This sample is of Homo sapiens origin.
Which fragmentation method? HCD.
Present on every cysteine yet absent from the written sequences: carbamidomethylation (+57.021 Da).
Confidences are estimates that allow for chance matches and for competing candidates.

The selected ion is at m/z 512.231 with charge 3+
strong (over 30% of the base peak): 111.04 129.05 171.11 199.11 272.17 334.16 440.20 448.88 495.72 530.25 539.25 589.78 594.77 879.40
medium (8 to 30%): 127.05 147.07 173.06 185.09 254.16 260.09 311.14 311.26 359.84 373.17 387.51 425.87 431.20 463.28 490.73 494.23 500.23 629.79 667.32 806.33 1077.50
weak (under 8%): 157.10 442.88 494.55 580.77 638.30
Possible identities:
1) GDSPTPTPDHEEPR (99%)
Elemental formula: C63H95N19O26
Calculated mass: 1533.6696 Da
Share of listed intensity explained: 59%
Backbone bonds with an ion: 8 of 13
Protein: PILR alpha-associated neural protein (PIANP, Q8IYJ0)
Protein positions: 243-256
Measured neutral mass: 1533.671 Da
Order not shown by the fragments: G1-D2, P8-D9, H10-E12, P13-R14
Peaks accounted for: 157.10 internal SP-CO | 171.11 internal PT-CO | 173.06 b2 | 185.09 internal SP | 199.11 internal PT | 254.16 y2-H2O | 260.09 b3 | 272.17 y2 | 334.16 y5++ | 425.87 y11+++ | 431.20 y7-H2O++ | 440.20 y7++ | 490.73 y8++ | 539.25 y9++ | 580.77 y10-H2O++ | 589.78 y10++ | 629.79 y11-NH3++ | 667.32 y5 | 879.40 y7 | 1077.50 y9